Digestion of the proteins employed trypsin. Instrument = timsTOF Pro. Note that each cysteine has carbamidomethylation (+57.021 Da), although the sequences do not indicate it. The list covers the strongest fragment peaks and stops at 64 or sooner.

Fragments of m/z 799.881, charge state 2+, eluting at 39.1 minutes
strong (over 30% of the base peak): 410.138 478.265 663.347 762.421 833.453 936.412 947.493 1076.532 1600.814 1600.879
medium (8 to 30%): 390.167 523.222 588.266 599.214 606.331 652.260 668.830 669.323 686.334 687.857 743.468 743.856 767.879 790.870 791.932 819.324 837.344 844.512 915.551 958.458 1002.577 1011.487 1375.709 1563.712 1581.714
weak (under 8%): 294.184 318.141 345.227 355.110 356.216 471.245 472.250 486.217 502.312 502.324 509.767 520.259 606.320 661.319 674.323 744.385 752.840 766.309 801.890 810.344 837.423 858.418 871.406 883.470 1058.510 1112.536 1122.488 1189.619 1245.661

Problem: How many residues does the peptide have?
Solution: 14 residues.

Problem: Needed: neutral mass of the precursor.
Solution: From (m/z − 1.00728) × 2 we get 1597.747 Da.

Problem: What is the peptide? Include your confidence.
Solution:
- DFM[+15.9949]LENAVGQPSFK [high, 99%]

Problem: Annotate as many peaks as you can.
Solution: 663.347: y6, 478.265: y4, 947.493: y9, 1076.532: y10, 410.138: b3, 936.412: b8, 833.453: y8, 762.421: y7, 837.344: b7, 819.324: b7-H2O, 523.222: b4, 790.870: prec-H2O²⁺, 588.266: b5-CH4SO, 652.260: b5, 390.167: int M[+15.9949]LE, 767.879: prec-CH4SO²⁺, 668.830: y12²⁺, 1189.619: y11, 606.320: y5, 766.309: b6, 1058.510: y10-H2O, 294.184: y2

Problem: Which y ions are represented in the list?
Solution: y2, y4, y5, y6, y7, y8, y9, y10, y11 and y12.

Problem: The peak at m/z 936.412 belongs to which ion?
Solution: The annotation at m/z 936.412 is b8, which stands for the first 8 residues (DFMLENAV), charge 1+.

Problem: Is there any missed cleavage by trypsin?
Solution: None present.